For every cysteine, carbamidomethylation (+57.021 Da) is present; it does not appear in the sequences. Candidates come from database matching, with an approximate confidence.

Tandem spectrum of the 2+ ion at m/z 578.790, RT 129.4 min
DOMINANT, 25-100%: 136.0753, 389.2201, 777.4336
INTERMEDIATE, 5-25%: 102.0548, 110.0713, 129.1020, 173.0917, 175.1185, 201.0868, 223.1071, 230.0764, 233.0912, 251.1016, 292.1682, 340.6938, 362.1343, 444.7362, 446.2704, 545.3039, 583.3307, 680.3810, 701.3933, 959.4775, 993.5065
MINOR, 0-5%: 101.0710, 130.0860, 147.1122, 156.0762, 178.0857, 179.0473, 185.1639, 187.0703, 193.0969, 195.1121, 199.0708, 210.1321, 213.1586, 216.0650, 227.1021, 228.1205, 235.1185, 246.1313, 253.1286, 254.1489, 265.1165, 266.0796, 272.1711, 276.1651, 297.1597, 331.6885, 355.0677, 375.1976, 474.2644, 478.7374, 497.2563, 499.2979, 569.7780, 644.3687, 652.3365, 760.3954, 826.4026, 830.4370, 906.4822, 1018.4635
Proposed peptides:
1) YSEPPHGLTR (99%)
Molecular formula: C51H77N15O16; Calculated mass: 1155.5673 Da; Cleavages seen: 8 of 9; Observed mass: 1155.565 Da; Stretches of unproven order: G7-L8
Matched peaks:
- y1, 175.12
- y2, 276.17
- y4, 446.27
- y5, 583.33
- y5^2, 292.17
- y6, 680.38
- y6^2, 340.69
- y7, 777.43
- y7^2, 389.22
- y8, 906.48
- y9, 993.51
- y9^2, 497.26
- b2, 251.10
- y6-H2O^2, 331.69
- y8-H2O^2, 444.74
- b2-H2O, 233.09
- b3-H2O, 362.13
- a2, 223.11
- p-H2O^2, 569.78
- internal PP, 195.11
- internal EP, 227.10
- internal PH, 235.12
- Imm-E, 102.05
- Imm-H, 110.07
- Imm-Y, 136.08

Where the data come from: Sample source (organism): Homo sapiens. The sample: extract: multidrug inhibitor bead kinase enrichment; method: 2 m monolithic silica-C18 column, Q Exactive. Enzymatic digestion was performed using trypsin. For these spectra the fragmentation method was HCD.